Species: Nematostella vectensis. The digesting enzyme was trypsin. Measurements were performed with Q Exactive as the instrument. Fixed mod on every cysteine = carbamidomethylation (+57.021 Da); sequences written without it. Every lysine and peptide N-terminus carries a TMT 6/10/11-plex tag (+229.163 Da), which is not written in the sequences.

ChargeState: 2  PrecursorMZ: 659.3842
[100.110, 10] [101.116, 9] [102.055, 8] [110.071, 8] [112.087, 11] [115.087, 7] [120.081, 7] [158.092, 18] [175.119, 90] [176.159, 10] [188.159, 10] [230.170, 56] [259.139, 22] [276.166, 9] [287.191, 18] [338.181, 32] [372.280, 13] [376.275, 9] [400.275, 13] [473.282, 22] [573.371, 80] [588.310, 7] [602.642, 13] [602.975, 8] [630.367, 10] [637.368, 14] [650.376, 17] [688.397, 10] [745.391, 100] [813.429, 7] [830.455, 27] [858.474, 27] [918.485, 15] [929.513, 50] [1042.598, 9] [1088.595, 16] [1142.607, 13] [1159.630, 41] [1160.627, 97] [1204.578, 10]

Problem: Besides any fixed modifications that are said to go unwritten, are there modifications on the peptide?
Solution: Nope.

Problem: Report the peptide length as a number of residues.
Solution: Residue count: 10.

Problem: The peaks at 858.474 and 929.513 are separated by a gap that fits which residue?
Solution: The residue mass of alanine (A) is 71.037, which matches the gap of 71.039.

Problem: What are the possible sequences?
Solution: GLTEDIAITR
Match confidence: 99%

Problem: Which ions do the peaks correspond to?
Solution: 175.119 [y1]; 276.166 [y2]; 573.371 [y5]; 688.397 [y6]; 918.485 [y8]; 287.191 [b1]; 400.275 [b2]; 630.367 [b4]; 745.391 [b5]; 858.474 [b6]; 929.513 [b7]; 1042.598 [b8]; 158.092 [y1-NH3]; 259.139 [y2-NH3]; 372.280 [a2]; 650.376 [p-H2O^2]; 102.055 [Imm-E]; 112.087 [Imm-R-NH3]; 230.170 [tag ion]

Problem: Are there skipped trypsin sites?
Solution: There are none.

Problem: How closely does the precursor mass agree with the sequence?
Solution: The calculated m/z equals 659.3824; accordingly, the error equals +2.7 ppm.